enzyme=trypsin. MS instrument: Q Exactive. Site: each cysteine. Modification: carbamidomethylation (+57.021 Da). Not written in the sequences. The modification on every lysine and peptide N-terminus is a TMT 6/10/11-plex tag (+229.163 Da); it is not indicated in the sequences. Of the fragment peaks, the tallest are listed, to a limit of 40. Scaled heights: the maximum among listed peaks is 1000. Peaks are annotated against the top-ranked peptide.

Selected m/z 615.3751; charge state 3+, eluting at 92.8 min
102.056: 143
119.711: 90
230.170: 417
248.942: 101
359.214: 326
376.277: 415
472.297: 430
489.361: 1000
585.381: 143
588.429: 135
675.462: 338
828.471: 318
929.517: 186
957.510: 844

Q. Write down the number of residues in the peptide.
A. Peptide length = 13 residues.

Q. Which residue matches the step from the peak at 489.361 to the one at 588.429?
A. The residue mass of valine (V) is 99.068, which matches the gap of 99.068.

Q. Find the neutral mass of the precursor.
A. With 1.00728 as the proton mass, (m/z − 1.00728) × 3 = 1843.103 Da.

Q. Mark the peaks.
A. y1 at 376.277; y2 at 489.361; y3 at 588.429; y4 at 675.462; b1 at 359.214; b2 at 472.297; b3 at 585.381; b6 at 828.471; b7 at 957.510; a7 at 929.517; immonium E at 102.056; tag ion at 230.170

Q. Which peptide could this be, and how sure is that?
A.
  ELLEGGELVSVLK [confident, 99%]

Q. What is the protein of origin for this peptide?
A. Glutaredoxin 3 (glrx3, Q5XJ54), residues 311 to 323.

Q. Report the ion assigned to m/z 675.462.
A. m/z 675.462, ion y4, the last 4 residues (SVLK), charge 1+.